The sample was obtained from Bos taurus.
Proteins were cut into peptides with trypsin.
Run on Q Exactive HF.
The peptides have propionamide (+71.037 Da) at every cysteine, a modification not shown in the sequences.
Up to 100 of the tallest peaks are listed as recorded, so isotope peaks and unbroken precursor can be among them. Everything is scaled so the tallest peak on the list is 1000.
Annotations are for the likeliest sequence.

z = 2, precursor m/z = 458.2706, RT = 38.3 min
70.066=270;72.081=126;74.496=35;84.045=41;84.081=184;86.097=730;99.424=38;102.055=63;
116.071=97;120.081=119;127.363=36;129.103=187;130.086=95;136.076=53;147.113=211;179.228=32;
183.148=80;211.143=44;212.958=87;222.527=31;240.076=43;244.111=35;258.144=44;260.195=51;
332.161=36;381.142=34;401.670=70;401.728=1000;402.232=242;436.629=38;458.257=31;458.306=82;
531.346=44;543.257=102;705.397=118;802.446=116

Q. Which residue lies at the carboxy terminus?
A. It is lysine (K).

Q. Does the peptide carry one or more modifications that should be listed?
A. No modification to report.

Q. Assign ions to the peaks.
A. 147.113: y(1) +K | 260.195: y(2) +L | 531.346: y(5) +SAL | 705.397: y(6) +C | 802.446: y(7) +P | 401.728: y(7)^2 | 211.143: b(2) +IP | 543.257: b(5) +CSA | 129.103: y(1)-18 | 130.086: y(1)-17 | 183.148: a(2) | 70.066: immonium P | 84.081: immonium K-17 | 86.097: immonium L/I | 402.232: y(7)^2 M+1

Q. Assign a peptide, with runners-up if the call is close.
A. IPCSALLK (almost certain, 99%)

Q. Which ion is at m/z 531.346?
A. Assignment for m/z 531.346: y(5), i.e. the last 5 residues (SALLK), charge 1+.